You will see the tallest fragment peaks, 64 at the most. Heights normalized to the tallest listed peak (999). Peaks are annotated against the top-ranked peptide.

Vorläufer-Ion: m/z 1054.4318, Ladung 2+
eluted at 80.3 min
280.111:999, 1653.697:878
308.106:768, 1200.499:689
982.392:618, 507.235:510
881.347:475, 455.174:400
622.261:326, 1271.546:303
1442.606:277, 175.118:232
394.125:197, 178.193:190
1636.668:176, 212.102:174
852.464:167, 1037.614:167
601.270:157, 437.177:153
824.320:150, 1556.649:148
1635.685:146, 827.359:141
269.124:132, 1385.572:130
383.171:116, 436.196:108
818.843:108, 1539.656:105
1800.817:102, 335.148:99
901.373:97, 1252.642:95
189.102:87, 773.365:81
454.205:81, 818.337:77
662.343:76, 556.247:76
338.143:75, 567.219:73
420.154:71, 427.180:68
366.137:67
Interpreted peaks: {"y1": 175.12, "y2": 335.15, "y3": 436.20, "y4": 507.24, "y5": 622.26, "y7": 824.32, "y8": 881.35, "y9": 982.39, "y11": 1200.50, "y12": 1271.55, "y13": 1385.57, "y14": 1442.61, "y15": 1556.65, "y16": 1653.70, "y16^2+": 827.36, "b2": 308.11, "b3": 455.17, "y16-18": 1635.69, "y16-17": 1636.67, "y16-18^2+": 818.34, "y16-17^2+": 818.84, "a2": 280.11, "a3": 427.18, "internal PN": 212.10, "internal PNG": 269.12, "internal PNGN": 383.17, "internal PNGNA": 454.21, "internal PNGNAF": 601.27}
Candidate: C[+57.0215]FFPNGNAFATGSDDATC[+57.0215]R (secure)
PTMs: carbamidomethylation on C1 and carbamidomethylation on C18 | Mass error: -1.6 ppm | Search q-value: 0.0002 | Termini: one end was not made by the enzyme | Residues the ladder does not order: C1-F2, F9-A10, S13-D14

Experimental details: The sample under study is from Homo sapiens. Sample conditions: material: retinal pigment epithelium, organelle-enriched fraction; clinical group: early AMD (Minnesota Grading System stage 2). The enzyme used for digestion was trypsin. The instrument was Orbitrap Fusion Lumos.